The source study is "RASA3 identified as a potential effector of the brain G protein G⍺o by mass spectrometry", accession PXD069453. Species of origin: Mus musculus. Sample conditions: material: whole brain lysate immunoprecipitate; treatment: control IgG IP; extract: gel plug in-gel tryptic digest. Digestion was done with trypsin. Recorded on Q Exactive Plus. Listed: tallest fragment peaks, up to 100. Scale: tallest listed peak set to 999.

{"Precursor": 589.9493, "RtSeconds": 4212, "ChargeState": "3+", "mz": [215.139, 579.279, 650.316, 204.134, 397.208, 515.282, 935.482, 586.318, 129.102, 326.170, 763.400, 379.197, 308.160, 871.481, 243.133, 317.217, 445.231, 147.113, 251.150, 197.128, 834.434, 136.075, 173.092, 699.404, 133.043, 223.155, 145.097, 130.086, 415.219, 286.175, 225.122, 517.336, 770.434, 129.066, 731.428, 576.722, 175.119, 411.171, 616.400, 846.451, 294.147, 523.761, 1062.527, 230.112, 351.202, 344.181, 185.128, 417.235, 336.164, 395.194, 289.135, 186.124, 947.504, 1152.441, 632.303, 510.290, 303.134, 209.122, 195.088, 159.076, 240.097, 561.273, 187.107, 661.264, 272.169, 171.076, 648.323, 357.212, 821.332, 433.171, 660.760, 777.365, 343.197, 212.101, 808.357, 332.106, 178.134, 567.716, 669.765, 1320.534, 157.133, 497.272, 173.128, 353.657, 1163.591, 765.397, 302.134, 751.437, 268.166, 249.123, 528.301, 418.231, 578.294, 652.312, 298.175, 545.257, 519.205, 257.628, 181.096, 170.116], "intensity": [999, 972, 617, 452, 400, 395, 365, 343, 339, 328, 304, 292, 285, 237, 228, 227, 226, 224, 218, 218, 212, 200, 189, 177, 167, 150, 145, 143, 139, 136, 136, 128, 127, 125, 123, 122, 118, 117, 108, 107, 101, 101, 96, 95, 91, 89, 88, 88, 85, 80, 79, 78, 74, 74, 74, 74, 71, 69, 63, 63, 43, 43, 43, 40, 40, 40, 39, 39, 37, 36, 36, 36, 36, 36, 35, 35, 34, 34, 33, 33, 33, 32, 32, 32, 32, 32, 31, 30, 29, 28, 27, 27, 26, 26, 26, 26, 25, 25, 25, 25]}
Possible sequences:
1. HLGHC(cam)TDTDDVSLLGK | 0.99
Modifications: carbamidomethylation on C5
Error: +0.2 ppm
Explained intensity: 29%
Cleavages seen: 13 of 15
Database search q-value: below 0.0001
Neutral mass: 1766.826 Da
Peaks accounted for: y1-H2O = 129.10 | y1-NH3 = 130.09 | C(cam) immonium = 133.04 | y1 = 147.11 | y2-H2O = 186.12 | y2-NH3 = 187.11 | y2 = 204.13 | a2 = 223.16 | b2 = 251.15 | int DVS = 302.13 | b5^2 = 303.13 | y3 = 317.22 | int DTD = 332.11 | b6^2 = 353.66 | y7-H2O^2 = 357.21 | b7^2 = 411.17 | y8-NH3^2 = 415.22 | a4 = 417.24 | b4 = 445.23 | y5 = 517.34 | b9^2 = 519.21 | b10-H2O^2 = 567.72 | b10^2 = 576.72 | y6 = 616.40 | b12-H2O^2 = 660.76 | b12-H2O^2 isotope = 661.26 | b12^2 = 669.77 | y7 = 731.43 | b7 = 821.33 | y8 = 846.45 | y9 = 947.50 | y10 = 1062.53 | b10 = 1152.44 | y11 = 1163.59 | b12-H2O = 1320.53